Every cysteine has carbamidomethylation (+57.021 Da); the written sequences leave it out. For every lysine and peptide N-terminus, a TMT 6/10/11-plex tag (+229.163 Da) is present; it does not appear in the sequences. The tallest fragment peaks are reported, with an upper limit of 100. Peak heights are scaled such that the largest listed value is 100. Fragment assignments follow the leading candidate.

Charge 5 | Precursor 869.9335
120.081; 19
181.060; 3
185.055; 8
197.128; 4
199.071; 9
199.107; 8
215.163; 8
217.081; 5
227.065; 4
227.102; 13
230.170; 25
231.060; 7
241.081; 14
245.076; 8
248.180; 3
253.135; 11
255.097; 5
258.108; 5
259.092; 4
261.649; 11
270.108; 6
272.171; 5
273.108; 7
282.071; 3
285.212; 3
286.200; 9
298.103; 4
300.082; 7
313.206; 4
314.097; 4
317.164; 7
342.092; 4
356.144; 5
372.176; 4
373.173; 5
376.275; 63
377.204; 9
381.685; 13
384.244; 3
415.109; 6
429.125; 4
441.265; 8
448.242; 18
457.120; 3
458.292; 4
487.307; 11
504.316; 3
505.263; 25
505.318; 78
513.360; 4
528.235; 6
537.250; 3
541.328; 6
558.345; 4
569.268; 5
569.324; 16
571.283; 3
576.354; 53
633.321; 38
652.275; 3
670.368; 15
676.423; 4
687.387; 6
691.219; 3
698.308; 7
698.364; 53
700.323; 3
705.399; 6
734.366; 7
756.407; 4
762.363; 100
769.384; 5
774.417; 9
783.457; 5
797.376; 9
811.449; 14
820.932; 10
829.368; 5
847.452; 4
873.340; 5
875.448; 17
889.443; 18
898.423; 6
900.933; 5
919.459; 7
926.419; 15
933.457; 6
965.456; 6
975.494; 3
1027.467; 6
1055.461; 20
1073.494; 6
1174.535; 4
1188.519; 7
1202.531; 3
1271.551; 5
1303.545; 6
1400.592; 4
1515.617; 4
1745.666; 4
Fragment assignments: y1+ +K = 376.275, y2+ +E = 505.318, y3+ +A = 576.354, y4+ +E = 705.399, b1+ +M[+15.9949] = 377.204, b2+ +A = 448.242, b3+ +G = 505.263, b4+ +Q = 633.321, b5+ +E = 762.363, b6+ +I = 875.448, b14++ = 900.933, b15++ +E = 965.456, y2-H2O+ = 487.307, y3-H2O+ = 558.345, y4-H2O+ = 687.387, y5-H3PO4+ = 774.417, y6-H3PO4+ = 889.443, b2-CH4SO+ = 384.244, b3-CH4SO+ = 441.265, b4-CH4SO+ = 569.324, b5-CH4SO+ = 698.364, b6-CH4SO+ = 811.449, b17-H3PO4++ = 1073.494, a5+ = 734.366, a6+ = 847.452, internal PE-CO = 199.107, internal ED-CO = 217.081, internal ED-H2O = 227.065, internal PE = 227.102, internal DD = 231.060, internal EE-H2O = 241.081, internal ED = 245.076, internal QE = 258.108, internal EE = 259.092, internal PEE = 356.144, internal PEEGR = 569.268, internal PEEGRE = 698.308, imm. F = 120.081, whole tag = 230.170
Candidate sequences: {"M[+15.9949]AGQEIPEEGREVEEFS[+79.9663]EDDDEDDS[+79.9663]DDS[+79.9663]EAEK": "85%", "none of these": "15%"}
Elemental formula: C160[13C]8H258N39[15N]2O85P3S
Monoisotopic mass: 4344.6269 Da
Mass error: +1.0 ppm
Bonds covered: 12 of 31
Protein's organism: Homo sapiens
Residues the ladder does not order: P7-E14, F16-S28

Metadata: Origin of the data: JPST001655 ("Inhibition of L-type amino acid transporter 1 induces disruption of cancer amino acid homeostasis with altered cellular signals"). Sample from Homo sapiens. Conditions of this sample: material: biliary tract cancer cells; strain: KKU-100; time: 15 min; extract: Fe(III)-IMAC phosphopeptide enrichment. The sample was digested using trypsin. MS/MS acquired on Q Exactive.